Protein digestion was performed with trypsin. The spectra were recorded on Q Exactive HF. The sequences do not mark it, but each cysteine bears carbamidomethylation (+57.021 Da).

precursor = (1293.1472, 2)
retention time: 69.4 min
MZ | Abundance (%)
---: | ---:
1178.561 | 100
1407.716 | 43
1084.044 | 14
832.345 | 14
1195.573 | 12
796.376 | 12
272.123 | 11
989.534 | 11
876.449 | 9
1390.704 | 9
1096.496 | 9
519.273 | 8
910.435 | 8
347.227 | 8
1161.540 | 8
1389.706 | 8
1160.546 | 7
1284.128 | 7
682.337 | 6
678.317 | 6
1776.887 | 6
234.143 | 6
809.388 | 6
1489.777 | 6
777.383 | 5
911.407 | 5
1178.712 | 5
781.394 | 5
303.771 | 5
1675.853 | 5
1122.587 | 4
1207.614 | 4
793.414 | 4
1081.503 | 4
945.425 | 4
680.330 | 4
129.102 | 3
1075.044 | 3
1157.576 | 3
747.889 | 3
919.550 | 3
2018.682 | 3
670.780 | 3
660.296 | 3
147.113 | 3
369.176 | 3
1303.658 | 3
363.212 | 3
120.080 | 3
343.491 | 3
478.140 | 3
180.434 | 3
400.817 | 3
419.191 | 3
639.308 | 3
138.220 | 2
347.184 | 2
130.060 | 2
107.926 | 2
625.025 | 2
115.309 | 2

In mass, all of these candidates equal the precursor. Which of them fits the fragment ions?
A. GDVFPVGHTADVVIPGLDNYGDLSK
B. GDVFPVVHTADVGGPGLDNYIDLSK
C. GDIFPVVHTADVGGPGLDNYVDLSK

The answer is A, GDVFPVGHTADVVIPGLDNYGDLSK.

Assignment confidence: confident
Fragment ions:
120.080 imm(F)
129.102 y1-H2O
147.113 y1
234.143 y2
272.123 b3
347.227 y3
419.191 b4
519.273 y5
660.296 int PGLDNY
682.337 y6
781.394 b16++
796.376 y7
809.388 b8
910.435 b9
911.407 y8
1075.044 y21-H2O++
1081.503 y10
1084.044 y21++
1096.496 b11
1157.576 y22++
1160.546 y11-H2O
1161.540 y11-NH3
1178.561 y11
1195.573 b12
1284.128 prec-H2O++
1389.706 b14-H2O
1390.704 y13
1407.716 b14
1489.777 y14
1675.853 y16
1776.887 y17